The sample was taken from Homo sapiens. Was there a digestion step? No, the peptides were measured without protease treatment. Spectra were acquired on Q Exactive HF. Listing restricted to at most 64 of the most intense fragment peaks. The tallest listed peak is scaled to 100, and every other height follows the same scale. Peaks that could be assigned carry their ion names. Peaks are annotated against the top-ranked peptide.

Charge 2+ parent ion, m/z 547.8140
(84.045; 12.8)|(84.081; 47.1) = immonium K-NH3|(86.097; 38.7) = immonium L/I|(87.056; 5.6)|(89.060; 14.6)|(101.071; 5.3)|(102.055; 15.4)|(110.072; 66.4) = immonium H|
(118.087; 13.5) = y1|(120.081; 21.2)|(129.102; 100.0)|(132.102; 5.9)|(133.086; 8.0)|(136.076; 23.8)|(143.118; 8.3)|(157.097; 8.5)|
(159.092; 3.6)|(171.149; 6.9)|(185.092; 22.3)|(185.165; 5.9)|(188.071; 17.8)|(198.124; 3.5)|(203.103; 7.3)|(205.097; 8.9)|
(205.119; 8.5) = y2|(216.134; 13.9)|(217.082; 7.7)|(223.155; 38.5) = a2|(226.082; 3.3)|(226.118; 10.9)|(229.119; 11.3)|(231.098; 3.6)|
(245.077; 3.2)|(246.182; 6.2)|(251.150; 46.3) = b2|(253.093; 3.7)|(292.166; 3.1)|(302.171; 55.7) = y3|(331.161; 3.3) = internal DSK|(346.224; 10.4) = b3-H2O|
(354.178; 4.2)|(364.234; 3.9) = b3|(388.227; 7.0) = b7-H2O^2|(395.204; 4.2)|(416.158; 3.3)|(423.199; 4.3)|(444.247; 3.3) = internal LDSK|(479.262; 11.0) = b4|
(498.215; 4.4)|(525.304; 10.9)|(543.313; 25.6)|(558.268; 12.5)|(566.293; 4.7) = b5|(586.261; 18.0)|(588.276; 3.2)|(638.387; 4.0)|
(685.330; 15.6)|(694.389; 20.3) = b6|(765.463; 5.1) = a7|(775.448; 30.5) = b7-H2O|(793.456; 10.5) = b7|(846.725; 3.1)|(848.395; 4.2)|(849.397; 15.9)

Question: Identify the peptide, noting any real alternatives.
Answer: HLLDSKVPSV
Assignment confidence: 0.99

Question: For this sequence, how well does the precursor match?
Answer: The theoretical m/z is 547.8139, which gives an error of +0.3 ppm.

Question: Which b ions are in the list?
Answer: b2, b3, b4, b5, b6 and b7.